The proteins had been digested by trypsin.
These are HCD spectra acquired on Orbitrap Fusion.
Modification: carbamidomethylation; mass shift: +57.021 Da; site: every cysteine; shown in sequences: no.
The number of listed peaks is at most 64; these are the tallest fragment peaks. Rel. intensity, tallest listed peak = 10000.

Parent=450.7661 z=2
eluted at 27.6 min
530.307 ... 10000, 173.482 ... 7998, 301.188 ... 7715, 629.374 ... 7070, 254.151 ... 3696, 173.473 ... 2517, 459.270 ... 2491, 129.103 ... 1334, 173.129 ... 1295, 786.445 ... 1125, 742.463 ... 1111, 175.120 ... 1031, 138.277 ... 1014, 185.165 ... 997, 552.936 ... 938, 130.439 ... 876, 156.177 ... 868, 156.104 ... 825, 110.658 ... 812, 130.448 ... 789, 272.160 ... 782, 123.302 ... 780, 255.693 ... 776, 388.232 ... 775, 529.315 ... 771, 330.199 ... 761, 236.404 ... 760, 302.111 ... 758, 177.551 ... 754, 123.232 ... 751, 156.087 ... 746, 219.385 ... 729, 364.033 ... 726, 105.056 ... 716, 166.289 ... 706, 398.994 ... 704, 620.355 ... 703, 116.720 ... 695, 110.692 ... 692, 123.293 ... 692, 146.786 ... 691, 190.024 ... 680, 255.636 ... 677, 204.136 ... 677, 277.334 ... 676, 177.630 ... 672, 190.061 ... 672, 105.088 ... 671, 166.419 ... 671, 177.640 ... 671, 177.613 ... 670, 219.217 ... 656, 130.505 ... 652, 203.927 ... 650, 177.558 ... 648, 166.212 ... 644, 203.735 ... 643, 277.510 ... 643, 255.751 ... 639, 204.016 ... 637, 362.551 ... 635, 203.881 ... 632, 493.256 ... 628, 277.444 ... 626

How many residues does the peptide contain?
It has 10 residues.

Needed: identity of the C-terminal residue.
Arginine, symbol R.

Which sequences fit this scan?
- ASIVAAGGVR	confident, 99%

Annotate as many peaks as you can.
175.120 = y1, 388.232 = y4, 459.270 = y5, 530.307 = y6, 629.374 = y7, 742.463 = y8, 272.160 = b3, 254.151 = b3-H2O

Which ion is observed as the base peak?
m/z 530.307 is identified as y6, representing the last 6 residues (AAGGVR), charge 1+.

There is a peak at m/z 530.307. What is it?
What appears at m/z 530.307 is y6, namely the last 6 residues (AAGGVR), charge 1+.

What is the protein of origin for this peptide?
glutamate synthase (NADPH) (DVU_1823, Q72B16), residues 382 to 391.